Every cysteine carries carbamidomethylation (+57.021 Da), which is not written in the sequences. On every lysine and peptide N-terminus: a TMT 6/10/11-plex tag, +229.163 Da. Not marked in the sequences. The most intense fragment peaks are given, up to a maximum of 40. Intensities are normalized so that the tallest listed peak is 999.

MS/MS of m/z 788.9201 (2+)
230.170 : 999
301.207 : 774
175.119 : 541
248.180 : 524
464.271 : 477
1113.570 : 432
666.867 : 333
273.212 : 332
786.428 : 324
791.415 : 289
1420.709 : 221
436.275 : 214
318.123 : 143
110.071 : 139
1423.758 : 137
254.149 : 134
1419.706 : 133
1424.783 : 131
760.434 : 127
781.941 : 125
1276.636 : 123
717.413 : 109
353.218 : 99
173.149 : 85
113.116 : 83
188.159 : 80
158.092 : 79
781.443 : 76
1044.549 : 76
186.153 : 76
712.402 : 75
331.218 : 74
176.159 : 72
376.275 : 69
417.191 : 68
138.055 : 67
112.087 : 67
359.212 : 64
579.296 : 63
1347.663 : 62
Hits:
- AYPTEPVGVVCR	0.90
PTMs: only the fixed ones
Formula: C67[13C]4H114N17[15N]O20S
Error: -1.6 ppm
Matched intensity: 64%
Backbone bonds with an ion: 5 of 11
Source protein: UDP-N-acetylglucosamine pyrophosphorylase 1, like 1 (UAP1L1, A0A669BJ28)
Location: 283-294
Explained peaks:
m/z 112.087: imm(R-NH3)
m/z 158.092: y1-NH3
m/z 175.119: y1
m/z 230.170: intact tag
m/z 254.149: internal PVG
m/z 273.212: a1
m/z 301.207: b1
m/z 318.123: y2-NH3
m/z 353.218: internal PVGV
m/z 417.191: y3-NH3
m/z 436.275: a2
m/z 464.271: b2
m/z 786.428: y7
m/z 791.415: b5
m/z 1044.549: b8
m/z 1113.570: y10
m/z 1276.636: y11

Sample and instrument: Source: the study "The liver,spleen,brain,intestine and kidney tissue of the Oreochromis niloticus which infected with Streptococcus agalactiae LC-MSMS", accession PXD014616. Sample from Oreochromis niloticus niloticus. Conditions of this sample: fraction: 10. Digestion enzyme: trypsin. How were the spectra acquired? On Q Exactive, using HCD.